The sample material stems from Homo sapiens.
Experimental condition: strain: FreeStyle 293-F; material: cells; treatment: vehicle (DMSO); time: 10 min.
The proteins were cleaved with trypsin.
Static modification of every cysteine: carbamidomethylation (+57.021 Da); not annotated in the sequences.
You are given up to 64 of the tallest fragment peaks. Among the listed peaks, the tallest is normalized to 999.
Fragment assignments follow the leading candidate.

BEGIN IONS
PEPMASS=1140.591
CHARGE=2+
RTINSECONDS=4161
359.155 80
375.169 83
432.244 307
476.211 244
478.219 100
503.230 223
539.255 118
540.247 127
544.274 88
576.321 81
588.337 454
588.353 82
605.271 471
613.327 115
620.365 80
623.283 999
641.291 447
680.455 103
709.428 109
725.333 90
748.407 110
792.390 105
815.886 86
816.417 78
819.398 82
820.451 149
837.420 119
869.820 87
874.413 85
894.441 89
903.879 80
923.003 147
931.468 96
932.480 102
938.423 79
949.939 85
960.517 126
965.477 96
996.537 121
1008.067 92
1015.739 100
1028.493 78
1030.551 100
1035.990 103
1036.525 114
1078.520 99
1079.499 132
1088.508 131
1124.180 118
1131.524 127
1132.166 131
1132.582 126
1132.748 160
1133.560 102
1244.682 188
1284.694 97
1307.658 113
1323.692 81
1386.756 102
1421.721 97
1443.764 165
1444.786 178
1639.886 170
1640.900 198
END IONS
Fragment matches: [(432.24, "y4"), (588.34, "y6 +GV"), (931.47, "y9 +DEV"), (1030.55, "y10 +V"), (1244.68, "y12 +TL"), (1386.76, "y14 +AA"), (1443.76, "y15 +G"), (1639.89, "y17 +PV"), (820.45, "y17++"), (641.29, "b6"), (837.42, "b8 +PV"), (894.44, "b9 +G"), (965.48, "b10 +A"), (1036.53, "b11 +A"), (476.21, "b5-H2O"), (623.28, "b6-H2O"), (819.40, "b8-H2O"), (932.48, "y9 isotope"), (1640.90, "y17 isotope")]
Assignment: TTSFGFPVGAATLVDEVGVDVAK
Posterior probability: 90%
Lower-ranked matches: n/a
Mods: none
Elemental formula: C103H162N24O34
Theoretical neutral mass: 2279.1685 Da
Share of listed intensity explained: 45%
Precursor neutral mass: 2279.167 Da
Peptide ends: one end was not made by the enzyme
Residues whose order the peaks leave open: T1-F6, P7-V8, T12-L13, D15-V17, G18-V19, D20-K23